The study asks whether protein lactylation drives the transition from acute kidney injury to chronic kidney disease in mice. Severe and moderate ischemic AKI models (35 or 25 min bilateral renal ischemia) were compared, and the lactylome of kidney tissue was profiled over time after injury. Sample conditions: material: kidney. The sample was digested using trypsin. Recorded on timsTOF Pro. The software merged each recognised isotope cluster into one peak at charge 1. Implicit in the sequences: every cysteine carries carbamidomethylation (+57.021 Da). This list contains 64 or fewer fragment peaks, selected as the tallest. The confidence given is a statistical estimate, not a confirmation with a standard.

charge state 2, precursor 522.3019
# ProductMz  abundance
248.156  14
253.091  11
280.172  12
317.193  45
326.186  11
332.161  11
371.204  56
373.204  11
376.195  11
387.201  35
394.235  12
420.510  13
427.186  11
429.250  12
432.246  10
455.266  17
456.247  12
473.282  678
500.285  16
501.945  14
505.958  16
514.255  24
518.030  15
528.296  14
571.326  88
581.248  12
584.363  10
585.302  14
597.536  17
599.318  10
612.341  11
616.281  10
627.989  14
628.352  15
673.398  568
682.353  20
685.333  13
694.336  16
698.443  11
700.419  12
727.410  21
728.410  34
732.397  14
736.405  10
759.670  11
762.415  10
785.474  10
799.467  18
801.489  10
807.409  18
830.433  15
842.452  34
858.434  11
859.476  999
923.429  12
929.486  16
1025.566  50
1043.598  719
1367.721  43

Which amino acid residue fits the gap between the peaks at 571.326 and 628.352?
Between the peaks lies a gap of 57.026, matching glycine (G), for which the residue mass is 57.021.

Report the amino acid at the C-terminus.
Arginine, written R.

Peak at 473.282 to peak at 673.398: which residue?
Between the peaks lies a gap of 200.116, matching lysine (K) with lactylation, for which the residue mass is 200.116.

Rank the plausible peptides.
ALWK(lac)GVAAR
P(correct): 90%

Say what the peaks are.
317.193 y3
371.204 b3
387.201 internal WK(lac)
473.282 y5
500.285 internal LWK(lac)
571.326 b4
628.352 b5
673.398 y6
727.410 b6
842.452 y7-NH3
859.476 y7
1043.598 prec